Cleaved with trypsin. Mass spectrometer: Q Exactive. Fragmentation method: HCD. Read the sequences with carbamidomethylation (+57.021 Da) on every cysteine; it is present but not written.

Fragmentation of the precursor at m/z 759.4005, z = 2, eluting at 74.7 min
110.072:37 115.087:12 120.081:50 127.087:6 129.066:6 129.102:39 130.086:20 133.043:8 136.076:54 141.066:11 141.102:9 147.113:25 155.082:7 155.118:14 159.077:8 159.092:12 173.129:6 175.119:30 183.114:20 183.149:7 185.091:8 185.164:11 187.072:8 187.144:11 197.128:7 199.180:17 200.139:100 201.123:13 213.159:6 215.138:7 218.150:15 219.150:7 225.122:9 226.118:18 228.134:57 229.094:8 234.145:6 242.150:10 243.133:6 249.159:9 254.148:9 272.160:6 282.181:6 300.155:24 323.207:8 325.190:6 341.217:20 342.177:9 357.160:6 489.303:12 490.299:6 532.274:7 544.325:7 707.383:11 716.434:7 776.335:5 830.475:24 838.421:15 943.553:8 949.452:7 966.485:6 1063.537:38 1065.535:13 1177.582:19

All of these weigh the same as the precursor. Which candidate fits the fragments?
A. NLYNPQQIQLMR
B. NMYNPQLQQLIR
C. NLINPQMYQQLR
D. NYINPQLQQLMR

Final answer: C, NLINPQMYQQLR.

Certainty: high, 99%
Ion assignments:
200.139,a2
228.134,b2
136.076,imm Y
1063.537,y8
175.119,y1
341.217,b3
1177.582,y9
838.421,y6
707.383,y5
323.207,b3-18
544.325,y4
532.274,y8^2
949.452,y7-17
966.485,y7
357.160,PQM internal
325.190,INP internal
776.335,PQMYQQ internal